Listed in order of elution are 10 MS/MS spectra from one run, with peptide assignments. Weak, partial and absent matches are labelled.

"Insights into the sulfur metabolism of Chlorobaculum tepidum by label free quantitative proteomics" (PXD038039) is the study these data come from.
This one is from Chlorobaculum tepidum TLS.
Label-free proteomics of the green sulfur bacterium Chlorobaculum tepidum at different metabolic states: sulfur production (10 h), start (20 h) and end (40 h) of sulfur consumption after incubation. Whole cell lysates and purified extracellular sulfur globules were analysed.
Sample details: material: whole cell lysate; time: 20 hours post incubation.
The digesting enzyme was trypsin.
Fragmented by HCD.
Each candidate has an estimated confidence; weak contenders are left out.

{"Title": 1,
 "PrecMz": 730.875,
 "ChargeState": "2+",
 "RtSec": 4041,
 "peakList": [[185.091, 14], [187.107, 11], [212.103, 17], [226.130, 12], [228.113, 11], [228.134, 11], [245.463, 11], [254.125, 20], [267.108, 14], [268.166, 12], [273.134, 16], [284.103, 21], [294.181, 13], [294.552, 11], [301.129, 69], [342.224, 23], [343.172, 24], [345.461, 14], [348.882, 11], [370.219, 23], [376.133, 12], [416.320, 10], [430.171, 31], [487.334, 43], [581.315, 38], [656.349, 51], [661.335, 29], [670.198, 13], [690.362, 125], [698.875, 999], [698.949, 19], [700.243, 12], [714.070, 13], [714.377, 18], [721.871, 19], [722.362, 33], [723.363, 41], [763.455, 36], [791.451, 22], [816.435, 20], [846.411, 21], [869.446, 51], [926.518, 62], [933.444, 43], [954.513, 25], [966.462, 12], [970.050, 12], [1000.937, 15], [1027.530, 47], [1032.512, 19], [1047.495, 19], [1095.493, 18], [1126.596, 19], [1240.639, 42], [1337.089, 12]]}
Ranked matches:
  RNVPNPIYM(ox)QGR (confidence 90%)
What each peak is:
  254.125 b_2-17
  342.224 a_3
  343.172 y_3-17
  370.219 b_3
  581.315 b_5
  661.335 b_6-17
  698.875 precursor-64(2+)
  721.871 precursor-18(2+)
  722.362 precursor-17(2+)
  763.455 a_7
  791.451 b_7
  816.435 y_7-64
  926.518 a_8
  954.513 b_8
  1027.530 y_9-64
  1126.596 y_10-64
  1240.639 y_11-64

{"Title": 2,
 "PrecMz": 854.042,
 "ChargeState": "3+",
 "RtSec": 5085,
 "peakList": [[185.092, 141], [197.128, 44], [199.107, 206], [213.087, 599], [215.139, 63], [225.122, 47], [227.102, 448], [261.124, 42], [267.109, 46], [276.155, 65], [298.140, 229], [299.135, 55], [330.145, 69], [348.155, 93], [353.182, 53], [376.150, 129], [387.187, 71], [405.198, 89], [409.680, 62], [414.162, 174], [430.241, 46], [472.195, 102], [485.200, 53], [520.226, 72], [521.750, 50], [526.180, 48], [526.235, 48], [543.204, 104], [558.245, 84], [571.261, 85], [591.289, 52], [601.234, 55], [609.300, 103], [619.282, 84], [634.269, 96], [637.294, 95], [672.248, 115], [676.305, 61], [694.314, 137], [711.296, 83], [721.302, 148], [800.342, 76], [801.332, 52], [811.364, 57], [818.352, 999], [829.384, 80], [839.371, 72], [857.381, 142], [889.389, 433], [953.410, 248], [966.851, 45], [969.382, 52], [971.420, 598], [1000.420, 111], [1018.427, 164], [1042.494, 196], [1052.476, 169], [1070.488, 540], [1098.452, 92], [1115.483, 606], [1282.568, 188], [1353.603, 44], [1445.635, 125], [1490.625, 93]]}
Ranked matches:
  ELQEHGYNVPDYPEAPSNDEEK (confidence 99%)
What each peak is:
  185.092 internal PS
  197.128 internal VP
  199.107 internal PE-28
  213.087 internal PD
  215.139 a_2
  225.122 b_2-18
  227.102 internal PE
  261.124 internal YP
  267.109 internal EH
  276.155 y_2
  298.140 internal PEA
  299.135 internal PSN
  353.182 b_3-18
  376.150 internal PDY
  387.187 y_3-18
  405.198 y_3
  409.680 y_7(2+)
  414.162 internal PSND
  472.195 internal HGYN
  520.226 y_4
  543.204 internal PSNDE
  558.245 y_10(2+)
  609.300 a_5
  619.282 b_5-18
  634.269 y_5
  637.294 b_5
  672.248 internal PSNDEE
  676.305 b_6-18
  694.314 b_6
  721.302 y_6
  800.342 y_7-18
  801.332 y_7-17
  818.352 y_7
  829.384 a_7
  839.371 b_7-18
  857.381 b_7
  889.389 y_8
  953.410 b_8-18
  971.420 b_8
  1000.420 y_9-18
  1018.427 y_9
  1042.494 a_9
  1052.476 b_9-18
  1070.488 b_9
  1098.452 y_10-17
  1115.483 y_10
  1282.568 b_11
  1445.635 b_12
  1490.625 y_13

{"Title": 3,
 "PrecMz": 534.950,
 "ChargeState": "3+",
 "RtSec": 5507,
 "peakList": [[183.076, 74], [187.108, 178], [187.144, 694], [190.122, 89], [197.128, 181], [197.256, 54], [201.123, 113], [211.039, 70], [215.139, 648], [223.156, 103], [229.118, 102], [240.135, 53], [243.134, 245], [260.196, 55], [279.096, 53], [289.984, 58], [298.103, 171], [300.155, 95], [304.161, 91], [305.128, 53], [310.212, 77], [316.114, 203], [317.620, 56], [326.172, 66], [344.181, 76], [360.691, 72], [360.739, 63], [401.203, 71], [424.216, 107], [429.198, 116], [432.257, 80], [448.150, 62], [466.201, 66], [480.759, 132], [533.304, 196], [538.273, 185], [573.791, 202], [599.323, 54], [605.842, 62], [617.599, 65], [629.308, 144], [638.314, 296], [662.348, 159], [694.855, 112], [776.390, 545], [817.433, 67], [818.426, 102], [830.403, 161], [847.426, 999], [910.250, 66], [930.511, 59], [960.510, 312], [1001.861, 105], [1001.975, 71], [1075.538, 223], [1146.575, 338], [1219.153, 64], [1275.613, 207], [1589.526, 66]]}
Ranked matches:
  LTIEADIANETKER (confidence 99%)
What each peak is:
  187.144 a_2
  197.128 b_2-18
  201.123 internal DI-28
  215.139 b_2
  229.118 internal DI
  243.134 internal IE
  298.103 internal EAD-18
  300.155 internal ADI
  304.161 y_2
  310.212 b_3-18
  316.114 internal EAD
  326.172 internal TIE-18
  344.181 internal TIE
  424.216 y_7(2+)
  429.198 internal IEAD
  432.257 y_3
  480.759 y_8(2+)
  533.304 y_4
  538.273 y_9(2+)
  573.791 y_10(2+)
  629.308 y_11-18(2+)
  638.314 y_11(2+)
  662.348 y_5
  694.855 y_12(2+)
  776.390 y_6
  830.403 y_7-17
  847.426 y_7
  960.510 y_8
  1075.538 y_9
  1146.575 y_10
  1275.613 y_11

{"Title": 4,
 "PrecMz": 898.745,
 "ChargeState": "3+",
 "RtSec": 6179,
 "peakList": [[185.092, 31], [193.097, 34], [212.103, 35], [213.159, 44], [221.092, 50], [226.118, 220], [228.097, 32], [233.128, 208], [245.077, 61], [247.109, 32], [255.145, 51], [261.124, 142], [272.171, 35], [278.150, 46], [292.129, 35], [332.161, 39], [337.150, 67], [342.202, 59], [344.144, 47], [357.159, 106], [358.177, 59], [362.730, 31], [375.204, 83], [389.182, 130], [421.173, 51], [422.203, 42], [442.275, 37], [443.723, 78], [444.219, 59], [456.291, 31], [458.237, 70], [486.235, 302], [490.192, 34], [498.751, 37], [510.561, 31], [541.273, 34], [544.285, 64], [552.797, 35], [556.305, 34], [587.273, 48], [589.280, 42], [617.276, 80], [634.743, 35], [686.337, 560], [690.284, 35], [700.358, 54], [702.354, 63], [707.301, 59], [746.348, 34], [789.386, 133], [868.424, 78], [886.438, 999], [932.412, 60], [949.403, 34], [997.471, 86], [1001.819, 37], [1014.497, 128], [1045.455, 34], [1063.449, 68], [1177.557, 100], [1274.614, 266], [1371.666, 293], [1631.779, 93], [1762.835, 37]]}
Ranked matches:
  ASAGYEQPQMPYPPYQPSGTGGASPR (confidence 90%)
What each peak is:
  185.092 internal PS
  193.097 internal GY-28
  212.103 b_3-18
  221.092 internal GY
  226.118 internal QP
  233.128 internal PY-28
  255.145 y_2-17
  261.124 internal PY
  272.171 y_2
  292.129 internal YQ
  357.159 internal PQM
  358.177 internal PYP
  389.182 internal PYQ
  421.173 internal YEQ
  443.723 y_10(2+)
  486.235 internal PPYQ
  498.751 y_11-18(2+)
  544.285 y_6
  589.280 y_12(2+)
  617.276 internal PQMPY
  686.337 y_14(2+)
  702.354 y_8
  707.301 b_7
  746.348 internal PYPPYQ
  789.386 y_9
  868.424 y_10-18
  886.438 y_10
  932.412 b_9
  997.471 y_11-17
  1014.497 y_11
  1063.449 b_10
  1177.557 y_12
  1274.614 y_13
  1371.666 y_14
  1631.779 y_16
  1762.835 y_17

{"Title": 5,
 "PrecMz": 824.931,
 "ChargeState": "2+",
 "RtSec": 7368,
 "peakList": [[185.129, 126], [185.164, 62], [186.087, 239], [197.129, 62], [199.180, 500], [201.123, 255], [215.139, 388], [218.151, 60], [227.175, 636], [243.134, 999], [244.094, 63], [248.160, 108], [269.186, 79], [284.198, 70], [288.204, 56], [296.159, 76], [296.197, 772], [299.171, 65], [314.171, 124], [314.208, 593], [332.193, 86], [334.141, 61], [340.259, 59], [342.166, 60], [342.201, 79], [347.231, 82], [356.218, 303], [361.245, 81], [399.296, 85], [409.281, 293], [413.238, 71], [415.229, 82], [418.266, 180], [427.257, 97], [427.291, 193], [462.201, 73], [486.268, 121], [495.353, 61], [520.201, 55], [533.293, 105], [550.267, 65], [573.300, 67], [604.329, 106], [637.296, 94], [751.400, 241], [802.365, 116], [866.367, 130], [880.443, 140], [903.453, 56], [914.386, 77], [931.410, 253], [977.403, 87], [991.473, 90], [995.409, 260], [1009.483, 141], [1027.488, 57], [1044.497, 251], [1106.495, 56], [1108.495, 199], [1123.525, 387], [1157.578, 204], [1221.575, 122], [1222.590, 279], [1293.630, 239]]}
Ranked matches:
  LEIAVNEEFADATVK (confidence 90%)
What each peak is:
  215.139 a_2
  243.134 b_2
  284.198 internal IAV
  296.159 internal EIA-18
  314.171 internal EIA
  334.141 internal FAD
  347.231 y_3
  356.218 b_3
  413.238 internal EIAV
  418.266 y_4
  427.257 b_4
  520.201 internal NEEF
  533.293 y_5
  604.329 y_6
  751.400 y_7
  880.443 y_8
  991.473 y_9-18
  1009.483 y_9
  1106.495 y_10-17
  1123.525 y_10
  1222.590 y_11
  1293.630 y_12
Another precursor seems to contribute: ILSILIENDSAM(ox)NAK, charge 2, m/z 824.43; its peaks: y_2 218.151, b_2 227.175, b_3 314.208, y_3 332.193, b_4 427.291, y_5 550.267, y_6 637.296, y_8 866.367, y_9 995.409, y_10 1108.495, y_11 1221.575

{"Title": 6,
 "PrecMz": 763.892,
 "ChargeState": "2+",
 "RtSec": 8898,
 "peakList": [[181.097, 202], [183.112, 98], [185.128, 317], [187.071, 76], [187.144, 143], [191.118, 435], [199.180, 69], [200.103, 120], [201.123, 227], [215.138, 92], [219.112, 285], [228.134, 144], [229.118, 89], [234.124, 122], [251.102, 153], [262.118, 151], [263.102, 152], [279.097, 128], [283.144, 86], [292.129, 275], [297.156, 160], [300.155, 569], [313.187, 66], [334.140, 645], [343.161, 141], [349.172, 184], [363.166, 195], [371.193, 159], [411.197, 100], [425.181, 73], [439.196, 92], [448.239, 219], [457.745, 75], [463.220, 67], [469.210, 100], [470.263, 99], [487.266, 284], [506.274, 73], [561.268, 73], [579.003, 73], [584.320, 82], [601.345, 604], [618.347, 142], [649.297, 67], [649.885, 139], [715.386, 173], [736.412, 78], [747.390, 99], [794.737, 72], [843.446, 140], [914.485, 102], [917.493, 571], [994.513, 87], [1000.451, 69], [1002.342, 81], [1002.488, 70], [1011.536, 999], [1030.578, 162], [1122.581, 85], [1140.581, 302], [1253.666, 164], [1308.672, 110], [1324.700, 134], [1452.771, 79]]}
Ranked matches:
  AFDYLGIEAVVSDK (confidence 99%)
What each peak is:
  191.118 a_2
  219.112 b_2
  300.155 internal GIE
  334.140 b_3
  349.172 y_3
  371.193 internal GIEA
  448.239 y_4
  618.347 y_6
  649.297 b_6-18
  747.390 y_7
  843.446 y_8-17
  917.493 y_9
  1030.578 y_10
  1308.672 y_12

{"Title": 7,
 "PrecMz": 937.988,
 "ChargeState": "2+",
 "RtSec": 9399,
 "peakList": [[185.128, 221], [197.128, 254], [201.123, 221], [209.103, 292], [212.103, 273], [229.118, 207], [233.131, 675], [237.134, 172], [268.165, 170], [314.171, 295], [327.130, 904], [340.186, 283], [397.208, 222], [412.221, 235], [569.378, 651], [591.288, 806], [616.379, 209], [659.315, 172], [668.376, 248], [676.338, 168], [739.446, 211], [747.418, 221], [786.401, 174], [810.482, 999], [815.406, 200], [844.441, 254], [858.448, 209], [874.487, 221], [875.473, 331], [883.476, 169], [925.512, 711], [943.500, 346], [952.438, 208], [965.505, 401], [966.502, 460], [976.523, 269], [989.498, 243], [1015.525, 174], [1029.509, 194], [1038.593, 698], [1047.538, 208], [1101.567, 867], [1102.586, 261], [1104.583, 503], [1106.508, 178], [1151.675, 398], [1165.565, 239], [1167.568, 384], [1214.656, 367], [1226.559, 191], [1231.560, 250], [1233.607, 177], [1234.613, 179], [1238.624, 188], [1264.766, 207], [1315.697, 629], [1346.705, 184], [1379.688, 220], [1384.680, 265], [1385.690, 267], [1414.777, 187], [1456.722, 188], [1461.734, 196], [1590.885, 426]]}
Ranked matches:
  GPLEVTIGTGM(ox)VIPGFDR (confidence 90%)
What each peak is:
  268.165 b_3
  397.208 b_4
  591.288 y_5
  943.500 y_9-64
  1101.567 y_11-64
  1165.565 y_11
  1214.656 y_12-64
  1315.697 y_13-64
  1379.688 y_13
  1414.777 y_14-64
  1461.734 y_14-17
Another precursor seems to contribute: TRPELAM(ox)VDSDKGITNLHVPNDIIIDASM(ox)PVVVR, charge 4, m/z 937.74; its peaks: y_5 569.378, b_6 668.376, b_7 815.406, b_9 1029.509, y_10 1102.586, b_11 1231.560

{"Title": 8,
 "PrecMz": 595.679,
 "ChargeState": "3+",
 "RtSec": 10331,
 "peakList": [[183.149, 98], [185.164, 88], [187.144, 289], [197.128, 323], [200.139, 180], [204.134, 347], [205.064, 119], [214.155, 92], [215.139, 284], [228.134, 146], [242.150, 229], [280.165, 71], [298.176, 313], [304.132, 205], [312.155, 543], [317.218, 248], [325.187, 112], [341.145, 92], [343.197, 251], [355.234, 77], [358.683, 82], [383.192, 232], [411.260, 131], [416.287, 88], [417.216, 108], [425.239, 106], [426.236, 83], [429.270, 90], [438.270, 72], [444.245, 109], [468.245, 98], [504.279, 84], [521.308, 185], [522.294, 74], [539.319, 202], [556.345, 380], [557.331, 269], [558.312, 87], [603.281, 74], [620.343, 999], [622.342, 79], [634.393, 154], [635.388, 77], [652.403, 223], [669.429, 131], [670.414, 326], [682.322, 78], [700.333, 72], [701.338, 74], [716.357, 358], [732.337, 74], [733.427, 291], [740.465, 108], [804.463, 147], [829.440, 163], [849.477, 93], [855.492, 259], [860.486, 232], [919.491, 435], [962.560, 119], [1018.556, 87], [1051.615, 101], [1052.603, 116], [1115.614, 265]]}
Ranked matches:
  LTTIQIPVDAIGM(ox)VIGK (confidence 99%)
What each peak is:
  187.144 a_2
  197.128 b_2-18
  204.134 y_2
  205.064 internal GM(ox)
  214.155 internal IQ-28
  215.139 b_2
  242.150 internal IQ
  298.176 b_3-18
  304.132 internal GM(ox)V
  312.155 internal PVD
  317.218 y_3
  325.187 internal TIQ-18
  343.197 internal TIQ
  355.234 internal IQI
  383.192 internal PVDA
  411.260 b_4-18
  416.287 y_4
  417.216 internal IGM(ox)V
  425.239 internal IPVD
  429.270 b_4
  438.270 internal QIPV
  444.245 internal TTIQ
  539.319 b_5-18
  556.345 y_6-64
  557.331 b_5
  558.312 y_11(2+)
  620.343 y_6
  652.403 b_6-18
  669.429 y_7-64
  670.414 b_6
  733.427 y_7
  740.465 y_8-64
  804.463 y_8
  855.492 y_9-64
  919.491 y_9
  1018.556 y_10
  1051.615 y_11-64
  1052.603 b_10
  1115.614 y_11

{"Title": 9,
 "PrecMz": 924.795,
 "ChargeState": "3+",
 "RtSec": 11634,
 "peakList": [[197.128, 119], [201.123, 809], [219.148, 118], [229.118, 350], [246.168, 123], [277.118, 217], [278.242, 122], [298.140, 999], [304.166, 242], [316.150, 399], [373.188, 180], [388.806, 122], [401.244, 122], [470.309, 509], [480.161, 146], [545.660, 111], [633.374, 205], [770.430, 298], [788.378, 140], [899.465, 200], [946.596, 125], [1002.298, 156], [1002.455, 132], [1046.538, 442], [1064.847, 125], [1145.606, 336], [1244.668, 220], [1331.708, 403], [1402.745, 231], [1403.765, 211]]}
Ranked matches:
  DISVFGVFENDFASVVFEHYPVVR (confidence 90%)
What each peak is:
  197.128 internal PV
  201.123 a_2
  229.118 b_2
  277.118 internal FE
  298.140 b_3-18
  304.166 internal VFG
  316.150 b_3
  470.309 y_4
  633.374 y_5
  770.430 y_6
  899.465 y_7
  1046.538 y_8
  1145.606 y_9
  1244.668 y_10
  1331.708 y_11
  1402.745 y_12

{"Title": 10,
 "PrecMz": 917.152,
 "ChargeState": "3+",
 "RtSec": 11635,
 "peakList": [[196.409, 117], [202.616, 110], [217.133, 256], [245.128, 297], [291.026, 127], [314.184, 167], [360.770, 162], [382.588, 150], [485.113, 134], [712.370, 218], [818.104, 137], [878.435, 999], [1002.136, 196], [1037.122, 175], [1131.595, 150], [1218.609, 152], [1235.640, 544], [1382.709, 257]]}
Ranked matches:
  M(ox)ALNGLIPSPPFIFPFIPGYETVGR (confidence 60%)
What each peak is:
  217.133 internal PF-28
  245.128 internal PF
  314.184 y_3-17
  712.370 b_7-17
  878.435 y_8
  1218.609 y_11-17
  1235.640 y_11
  1382.709 y_12